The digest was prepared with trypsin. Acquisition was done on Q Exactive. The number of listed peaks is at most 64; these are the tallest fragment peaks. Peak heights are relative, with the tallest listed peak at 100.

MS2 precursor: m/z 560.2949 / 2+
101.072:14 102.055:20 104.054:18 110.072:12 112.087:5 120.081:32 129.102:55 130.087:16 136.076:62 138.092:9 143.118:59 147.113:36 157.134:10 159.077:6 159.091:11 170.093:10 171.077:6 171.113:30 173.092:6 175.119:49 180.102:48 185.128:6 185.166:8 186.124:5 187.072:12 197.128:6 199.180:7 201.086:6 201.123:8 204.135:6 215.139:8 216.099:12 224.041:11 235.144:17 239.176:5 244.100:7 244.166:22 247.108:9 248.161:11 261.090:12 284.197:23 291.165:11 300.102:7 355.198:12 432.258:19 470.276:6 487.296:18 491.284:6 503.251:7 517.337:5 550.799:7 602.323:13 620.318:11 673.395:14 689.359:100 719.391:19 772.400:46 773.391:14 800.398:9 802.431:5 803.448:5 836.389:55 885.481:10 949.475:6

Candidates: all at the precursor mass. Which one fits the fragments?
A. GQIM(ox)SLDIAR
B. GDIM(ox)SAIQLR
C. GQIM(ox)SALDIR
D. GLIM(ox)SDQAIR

Result: D, GLIM(ox)SDQAIR.

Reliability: 99%
Peak annotations: Q immonium at 101.072; M immonium at 104.054; R-17 immonium at 112.087; a2 at 143.118; b2 at 171.113; y1 at 175.119; b3 at 284.197; y4-17 at 470.276; y4 at 487.296; y5 at 602.323; y6 at 689.359; y7 at 836.389; y8-64 at 885.481; y8 at 949.475